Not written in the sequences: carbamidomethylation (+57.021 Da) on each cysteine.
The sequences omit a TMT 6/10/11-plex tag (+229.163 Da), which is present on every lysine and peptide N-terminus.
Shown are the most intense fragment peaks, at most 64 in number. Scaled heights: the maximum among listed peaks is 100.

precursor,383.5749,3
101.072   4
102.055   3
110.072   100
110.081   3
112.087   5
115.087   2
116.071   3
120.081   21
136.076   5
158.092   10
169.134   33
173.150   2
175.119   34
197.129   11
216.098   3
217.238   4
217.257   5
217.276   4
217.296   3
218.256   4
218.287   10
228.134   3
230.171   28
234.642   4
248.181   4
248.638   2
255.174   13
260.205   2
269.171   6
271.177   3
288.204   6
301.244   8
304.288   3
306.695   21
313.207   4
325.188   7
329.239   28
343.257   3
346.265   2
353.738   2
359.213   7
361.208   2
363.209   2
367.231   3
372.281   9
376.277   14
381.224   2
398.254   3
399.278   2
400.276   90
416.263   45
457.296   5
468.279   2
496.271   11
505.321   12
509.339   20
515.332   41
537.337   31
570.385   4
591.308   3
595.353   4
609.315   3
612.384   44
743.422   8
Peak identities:
101.072	imm. Q
110.072	imm. H
112.087	imm. R-NH3
158.092	y_1-NH3
169.134	PV-CO internal
175.119	y_1
197.129	PV internal
228.134	VQ internal
230.171	whole tag
269.171	b_3++
271.177	y_2-NH3
288.204	y_2
301.244	a_1
306.695	y_5++
325.188	PVQ internal
329.239	b_1
367.231	b_5++
372.281	a_2
398.254	y_3-H2O
400.276	b_2
416.263	y_3
509.339	a_3
515.332	y_4
537.337	b_3
595.353	y_5-NH3
612.384	y_5
Best hit: VAHPVQLR, probability 0.99
Molecular formula: C49[13C]4H90N15[15N]O12
Mass error: +0.0 ppm
Matched intensity: 76%
Cleavages seen: 7 of 7
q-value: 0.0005
Measured neutral mass: 1147.703 Da
Residues the ladder does not order: none

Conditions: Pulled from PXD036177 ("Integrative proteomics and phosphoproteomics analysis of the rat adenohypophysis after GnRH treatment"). The specimen is from Rattus norvegicus. Sample conditions: material: adenohypophysis; multiplexed conditions: negative control and GnRH (gonadorelin) treated. Protease for the digest: trypsin. The fragmentation method was HCD, and the measurements were made on Q Exactive HF.